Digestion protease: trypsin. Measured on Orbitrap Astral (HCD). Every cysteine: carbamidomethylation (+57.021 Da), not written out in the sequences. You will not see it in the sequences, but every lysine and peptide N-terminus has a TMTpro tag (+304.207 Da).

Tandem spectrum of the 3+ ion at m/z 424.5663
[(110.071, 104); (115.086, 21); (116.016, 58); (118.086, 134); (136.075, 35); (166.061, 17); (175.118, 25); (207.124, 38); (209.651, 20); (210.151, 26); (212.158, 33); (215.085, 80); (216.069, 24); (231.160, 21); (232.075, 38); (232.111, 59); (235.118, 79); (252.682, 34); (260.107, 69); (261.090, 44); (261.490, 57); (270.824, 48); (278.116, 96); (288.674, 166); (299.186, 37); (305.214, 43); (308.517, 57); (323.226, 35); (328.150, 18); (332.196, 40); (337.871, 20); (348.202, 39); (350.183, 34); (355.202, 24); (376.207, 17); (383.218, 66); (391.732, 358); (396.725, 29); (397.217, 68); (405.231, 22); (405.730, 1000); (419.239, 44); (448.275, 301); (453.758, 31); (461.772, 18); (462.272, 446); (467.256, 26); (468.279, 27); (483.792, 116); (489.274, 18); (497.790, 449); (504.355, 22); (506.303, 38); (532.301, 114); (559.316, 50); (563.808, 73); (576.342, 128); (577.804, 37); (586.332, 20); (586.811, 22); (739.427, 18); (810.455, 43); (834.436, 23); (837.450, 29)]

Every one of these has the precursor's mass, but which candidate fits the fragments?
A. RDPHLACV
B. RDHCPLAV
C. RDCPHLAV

Option A.

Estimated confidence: secure, 99%
Explained peaks: 110.071 imm H | 118.086 y1 | 207.124 internal PH-CO | 231.160 b1++ | 232.075 internal AC | 235.118 internal PH | 260.107 y2-H2O | 278.116 y2 | 288.674 b2++ | 305.214 whole tag | 348.202 internal PHL | 396.725 b4-H2O++ | 397.217 b4-NH3++ | 405.730 b4++ | 419.239 internal PHLA | 453.758 b5-NH3++ | 462.272 b5++ | 489.274 b6-NH3++ | 497.790 b6++ | 559.316 b2-NH3 | 576.342 b2 | 577.804 b7++ | 810.455 b4